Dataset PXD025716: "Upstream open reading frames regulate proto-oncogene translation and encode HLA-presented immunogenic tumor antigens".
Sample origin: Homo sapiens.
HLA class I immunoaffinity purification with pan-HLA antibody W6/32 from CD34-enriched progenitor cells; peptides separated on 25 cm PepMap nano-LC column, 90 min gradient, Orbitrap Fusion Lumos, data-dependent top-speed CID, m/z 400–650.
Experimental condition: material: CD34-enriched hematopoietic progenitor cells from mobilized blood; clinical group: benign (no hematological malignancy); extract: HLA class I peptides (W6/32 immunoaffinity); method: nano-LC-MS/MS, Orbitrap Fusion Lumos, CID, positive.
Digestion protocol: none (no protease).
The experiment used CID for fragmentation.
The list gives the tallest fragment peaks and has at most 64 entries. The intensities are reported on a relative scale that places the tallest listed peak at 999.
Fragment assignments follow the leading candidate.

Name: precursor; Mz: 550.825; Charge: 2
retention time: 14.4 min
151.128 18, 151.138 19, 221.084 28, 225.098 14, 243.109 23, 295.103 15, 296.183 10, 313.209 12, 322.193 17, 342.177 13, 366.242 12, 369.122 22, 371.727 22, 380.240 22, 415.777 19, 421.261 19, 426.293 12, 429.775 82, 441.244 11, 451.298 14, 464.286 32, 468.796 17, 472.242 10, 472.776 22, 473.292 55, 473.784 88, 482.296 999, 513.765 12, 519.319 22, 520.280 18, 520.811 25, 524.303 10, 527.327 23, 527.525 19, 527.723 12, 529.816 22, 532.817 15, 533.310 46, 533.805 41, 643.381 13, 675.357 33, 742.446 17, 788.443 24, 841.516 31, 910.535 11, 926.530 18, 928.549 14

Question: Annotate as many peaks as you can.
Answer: y2 +SH = 243.109, y3 +V = 342.177, y4 +V = 441.244, y6 +PH = 675.357, y7 +L = 788.443, y8 2+ +R = 472.776, b2 +RR = 313.209, b3 +L = 426.293, b6 2+ +PHV = 380.240, b7 2+ +V = 429.775, b8 2+ +S = 473.292, y2-H2O = 225.098, y8-H2O = 926.530, b2-NH3 = 296.183, b5-NH3 = 643.381, b5-NH3 2+ = 322.193, b6-NH3 = 742.446, b6-NH3 2+ = 371.727, b7-NH3 = 841.516, b7-NH3 2+ = 421.261, b8-NH3 = 928.549, b8-H2O 2+ = 464.286

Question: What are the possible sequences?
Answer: RRLPHVVSH, high, 99%